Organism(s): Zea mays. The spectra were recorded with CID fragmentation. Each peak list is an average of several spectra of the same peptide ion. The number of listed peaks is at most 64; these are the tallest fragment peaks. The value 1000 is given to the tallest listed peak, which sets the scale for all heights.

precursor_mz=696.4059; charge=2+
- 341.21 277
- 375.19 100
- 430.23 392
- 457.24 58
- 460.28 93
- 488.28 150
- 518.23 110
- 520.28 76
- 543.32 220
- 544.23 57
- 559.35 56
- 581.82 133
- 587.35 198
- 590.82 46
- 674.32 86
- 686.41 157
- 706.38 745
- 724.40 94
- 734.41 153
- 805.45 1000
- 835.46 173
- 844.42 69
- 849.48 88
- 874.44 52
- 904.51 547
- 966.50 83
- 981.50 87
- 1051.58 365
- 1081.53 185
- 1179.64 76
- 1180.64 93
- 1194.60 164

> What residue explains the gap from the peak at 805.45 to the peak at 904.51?
The separation is 99.06, consistent with valine (V) at residue mass 99.07.

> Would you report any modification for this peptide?
No modification to report.

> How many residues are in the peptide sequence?
12 residues in total.

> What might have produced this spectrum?
#1 VLQFVVYIPSAR (99%)

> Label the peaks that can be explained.
341.21 (b3) | 375.19 (internal-QFV) | 430.23 (y4) | 460.28 (a4) | 488.28 (b4) | 543.32 (y5) | 559.35 (a5) | 587.35 (b5) | 686.41 (b6) | 706.38 (y6) | 805.45 (y7) | 849.48 (b7) | 904.51 (y8) | 1051.58 (y9) | 1179.64 (y10) | 1180.64 (y10 13C)